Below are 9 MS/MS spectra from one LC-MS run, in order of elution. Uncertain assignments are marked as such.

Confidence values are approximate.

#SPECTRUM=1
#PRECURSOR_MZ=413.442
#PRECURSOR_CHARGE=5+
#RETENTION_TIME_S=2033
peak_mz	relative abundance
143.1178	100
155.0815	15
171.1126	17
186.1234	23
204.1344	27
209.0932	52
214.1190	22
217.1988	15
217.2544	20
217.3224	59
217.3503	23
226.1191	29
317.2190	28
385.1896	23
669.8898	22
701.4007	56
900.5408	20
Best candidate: AVNKVNVSLHTAKPGMVIGK
Estimated probability: 90%
Also possible: none close
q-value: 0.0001
Labelled peaks: 143.1178 = a2, 155.0815 = internal-PG, 171.1126 = b2, 186.1234 = y2-H2O, 204.1344 = y2, 214.1190 = internal-VN, 317.2190 = y3, 385.1896 = internal-PGMV, 669.8898 = y13^2, 701.4007 = y7, 900.5408 = y9

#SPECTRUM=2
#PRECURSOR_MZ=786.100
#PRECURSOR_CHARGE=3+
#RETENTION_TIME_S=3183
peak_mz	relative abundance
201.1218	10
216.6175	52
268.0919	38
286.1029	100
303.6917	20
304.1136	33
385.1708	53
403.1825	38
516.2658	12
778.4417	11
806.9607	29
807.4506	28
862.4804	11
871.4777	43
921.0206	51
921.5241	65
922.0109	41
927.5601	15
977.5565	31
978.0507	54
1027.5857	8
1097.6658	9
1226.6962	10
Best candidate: DSTVIVEGSGGKEAVANRVNLIK
Estimated probability: 90%
Also possible: none close
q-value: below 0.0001
Labelled peaks: 201.1218 = internal-TV, 286.1029 = b3-H2O, 304.1136 = b3, 385.1708 = b4-H2O, 403.1825 = b4, 516.2658 = b5, 778.4417 = y15^2, 806.9607 = y16^2, 862.4804 = y17-H2O^2, 871.4777 = y17^2, 921.0206 = y18^2, 921.5241 = y18^2 iso1, 927.5601 = y8, 977.5565 = y19^2, 978.0507 = y19^2 iso1, 1097.6658 = y10

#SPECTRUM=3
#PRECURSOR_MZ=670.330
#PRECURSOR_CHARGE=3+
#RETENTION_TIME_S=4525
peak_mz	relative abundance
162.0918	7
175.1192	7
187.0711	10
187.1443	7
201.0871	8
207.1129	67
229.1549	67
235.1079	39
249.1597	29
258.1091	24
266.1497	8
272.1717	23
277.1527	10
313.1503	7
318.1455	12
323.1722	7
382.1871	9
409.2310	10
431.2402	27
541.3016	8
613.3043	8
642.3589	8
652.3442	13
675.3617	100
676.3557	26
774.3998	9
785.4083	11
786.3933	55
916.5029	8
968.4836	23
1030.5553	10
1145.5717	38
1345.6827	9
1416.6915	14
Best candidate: YATAGEASIDNIQPFHFK
Estimated probability: 90%
Also possible: none close
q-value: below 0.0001
Labelled peaks: 187.0711 = internal-GE, 201.0871 = internal-EA, 207.1129 = a2, 235.1079 = b2, 258.1091 = internal-AGE, 277.1527 = y2-NH3, 318.1455 = b3-H2O, 382.1871 = internal-PFH, 431.2402 = y3, 675.3617 = y5, 786.3933 = y6-NH3, 916.5029 = y7, 1030.5553 = y8, 1145.5717 = y9, 1345.6827 = y11

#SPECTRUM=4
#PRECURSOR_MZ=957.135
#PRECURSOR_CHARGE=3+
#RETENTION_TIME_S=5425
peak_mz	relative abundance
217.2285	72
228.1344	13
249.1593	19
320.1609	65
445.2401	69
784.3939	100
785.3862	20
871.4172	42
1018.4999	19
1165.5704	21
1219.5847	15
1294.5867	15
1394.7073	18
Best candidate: GVYLNEDGSVNLSKVEFFSPGANPSNK
Estimated probability: 90%
Also possible: none close
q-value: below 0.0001
Labelled peaks: 228.1344 = internal-LN, 320.1609 = b3, 445.2401 = y4, 784.3939 = y8, 871.4172 = y9, 1018.4999 = y10, 1165.5704 = y11, 1294.5867 = y12

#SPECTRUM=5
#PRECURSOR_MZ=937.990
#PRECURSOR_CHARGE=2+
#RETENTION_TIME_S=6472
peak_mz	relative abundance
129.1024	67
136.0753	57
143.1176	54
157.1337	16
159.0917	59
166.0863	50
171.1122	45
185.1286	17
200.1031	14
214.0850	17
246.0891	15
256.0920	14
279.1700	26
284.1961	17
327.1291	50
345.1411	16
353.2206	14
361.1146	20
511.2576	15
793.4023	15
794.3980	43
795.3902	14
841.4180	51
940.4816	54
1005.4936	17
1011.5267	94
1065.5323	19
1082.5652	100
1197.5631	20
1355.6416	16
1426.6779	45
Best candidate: KPAALNMDVAADGTALGLF
Estimated probability: 90%
Also possible: none close
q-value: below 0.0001
Labelled peaks: 143.1176 = internal-VA-CO, 157.1337 = internal-AL-CO, 166.0863 = y1, 171.1122 = internal-VA, 185.1286 = internal-AL, 246.0891 = internal-NM, 279.1700 = y2, 284.1961 = internal-LGL, 345.1411 = internal-ADGT, 361.1146 = internal-NMD, 793.4023 = y8, 841.4180 = b8, 940.4816 = b9, 1011.5267 = b10, 1065.5323 = b11-NH3, 1082.5652 = b11, 1197.5631 = b12, 1355.6416 = b14, 1426.6779 = b15

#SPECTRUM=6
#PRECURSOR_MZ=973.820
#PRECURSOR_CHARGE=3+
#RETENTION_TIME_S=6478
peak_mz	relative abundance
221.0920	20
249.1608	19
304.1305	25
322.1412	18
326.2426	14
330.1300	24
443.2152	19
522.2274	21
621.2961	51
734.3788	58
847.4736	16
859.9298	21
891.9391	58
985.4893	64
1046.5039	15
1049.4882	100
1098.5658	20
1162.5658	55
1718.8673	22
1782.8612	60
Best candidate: GYTFDDVLLIPAESHVLPNEVSM[Oxidation]QTK
Estimated probability: 60%
Also possible: none close
Labelled peaks: 221.0920 = b2, 304.1305 = b3-H2O, 322.1412 = b3, 326.2426 = internal-VLL, 330.1300 = internal-DDV, 443.2152 = internal-DDVL, 522.2274 = internal-PAESH, 621.2961 = internal-PAESHV, 734.3788 = y13-H2O^2, 891.9391 = y16^2, 985.4893 = y9-CH4SO, 1049.4882 = y9, 1162.5658 = y10, 1718.8673 = y16-CH4SO, 1782.8612 = y16

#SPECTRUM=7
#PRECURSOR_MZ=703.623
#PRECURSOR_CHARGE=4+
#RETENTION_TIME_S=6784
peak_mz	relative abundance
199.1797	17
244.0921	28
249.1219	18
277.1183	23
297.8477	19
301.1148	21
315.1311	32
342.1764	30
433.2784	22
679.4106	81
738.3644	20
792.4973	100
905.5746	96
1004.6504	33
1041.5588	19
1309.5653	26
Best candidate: LADQAYDFVRDAAANDAVILFVGTKK
Estimated probability: 60%
Also possible: none close
Labelled peaks: 244.0921 = internal-DQ, 301.1148 = internal-AND, 315.1311 = internal-ADQ, 433.2784 = y4, 679.4106 = y6, 792.4973 = y7, 905.5746 = y8, 1004.6504 = y9

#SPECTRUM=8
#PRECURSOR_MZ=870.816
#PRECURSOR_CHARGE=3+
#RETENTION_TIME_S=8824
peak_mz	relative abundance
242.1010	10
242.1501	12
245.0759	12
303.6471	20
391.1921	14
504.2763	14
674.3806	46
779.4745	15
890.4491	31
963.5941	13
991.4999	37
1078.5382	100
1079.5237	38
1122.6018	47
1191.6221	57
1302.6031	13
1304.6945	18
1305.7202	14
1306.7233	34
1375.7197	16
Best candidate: EDVPKVLNGLGIAIISTSEGLLTDR
Estimated probability: 90%
Also possible: none close
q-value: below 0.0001
Labelled peaks: 242.1501 = internal-GIA, 245.0759 = b2, 391.1921 = y3, 504.2763 = y4, 674.3806 = y6, 890.4491 = y8, 991.4999 = y9, 1078.5382 = y10, 1122.6018 = b11, 1191.6221 = y11, 1304.6945 = y12, 1305.7202 = p^2, 1306.7233 = b13, 1375.7197 = y13

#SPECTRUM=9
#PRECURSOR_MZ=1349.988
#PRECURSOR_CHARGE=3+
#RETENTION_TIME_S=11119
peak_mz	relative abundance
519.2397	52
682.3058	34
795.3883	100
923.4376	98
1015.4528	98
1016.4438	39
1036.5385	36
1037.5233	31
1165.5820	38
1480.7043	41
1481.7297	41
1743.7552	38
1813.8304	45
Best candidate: IAVDAMGGDNAPQAIVEGVNQALADFSDIEIQLYGDEAK
Estimated probability: 60%
Also possible: none close
Labelled peaks: 519.2397 = y5, 682.3058 = y6, 795.3883 = y7, 923.4376 = y8, 1015.4528 = b11, 1036.5385 = y9, 1165.5820 = y10, 1480.7043 = y13, 1813.8304 = y16

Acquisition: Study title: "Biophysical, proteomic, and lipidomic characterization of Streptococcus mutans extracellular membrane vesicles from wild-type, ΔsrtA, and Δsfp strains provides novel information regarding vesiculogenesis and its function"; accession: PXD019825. Sampled organism(s): Streptococcus mutans serotype C. Sample conditions: material: cytoplasmic membrane; medium: Terleckyj defined medium; genotype: sfp deletion. For digestion, trypsin was used. MS/MS acquired on Q Exactive HF.